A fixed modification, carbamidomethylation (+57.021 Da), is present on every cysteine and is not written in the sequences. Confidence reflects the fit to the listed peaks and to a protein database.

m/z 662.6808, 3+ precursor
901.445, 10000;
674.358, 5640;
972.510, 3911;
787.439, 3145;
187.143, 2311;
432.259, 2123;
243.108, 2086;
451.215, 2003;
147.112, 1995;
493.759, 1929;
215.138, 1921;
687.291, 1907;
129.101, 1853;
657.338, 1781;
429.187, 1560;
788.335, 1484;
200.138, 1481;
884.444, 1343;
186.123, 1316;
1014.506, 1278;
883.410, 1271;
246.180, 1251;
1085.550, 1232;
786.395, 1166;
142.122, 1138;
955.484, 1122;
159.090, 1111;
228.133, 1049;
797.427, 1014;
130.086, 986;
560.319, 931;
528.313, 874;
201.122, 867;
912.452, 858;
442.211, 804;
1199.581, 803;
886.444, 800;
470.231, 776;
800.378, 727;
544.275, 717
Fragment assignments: 147.11 y1 +K, 246.18 y2 +V, 432.26 y3 +W, 560.32 y4 +Q, 674.36 y5 +N, 787.44 y6 +I, 886.44 y15^2, 215.14 b2 +LT, 528.31 b5 +GKQ, 786.40 b7 +EE, 451.22 b8^2 +D, 1014.51 b9 +L, 1085.55 b10 +A, 1199.58 b11 +N, 129.10 y1-H2O, 130.09 y1-NH3, 657.34 y5-NH3, 955.48 y8-NH3, 883.41 b8-H2O, 442.21 b8-H2O^2, 187.14 a2, 186.12 int(GK), 200.14 int(NI-CO), 228.13 int(NI), 243.11 int(NQ), 429.19 int(NQW), 470.23 int(NINQ), 159.09 imm(W)
Likeliest peptide: LTGKQEEDLANINQWVK, 0.99
Chemical formula: C87H140N24O29 | Monoisotopic mass: 1985.0218 Da | Mass error: -0.6 ppm | Backbone bonds with an ion: 12 of 16 | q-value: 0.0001 | Protein: Alpha-2-antiplasmin (Serpinf2, Q61247) | Residues: 193-209 | Organism: Mus musculus | Measured neutral mass: 1985.021 Da

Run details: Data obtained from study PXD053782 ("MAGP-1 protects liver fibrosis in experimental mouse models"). The sample is from Mus musculus. The sample: material: liver extracellular matrix scaffold; genotype: wild type (Mfap2+/+ littermate); treatment: carbon tetrachloride (CCl4) injection; time: 8 weeks of CCl4; extract: decellularized insoluble matrix, in-solution digest. Protein cleavage by trypsin. Precursors were fragmented using HCD; instrument: LTQ Orbitrap Elite.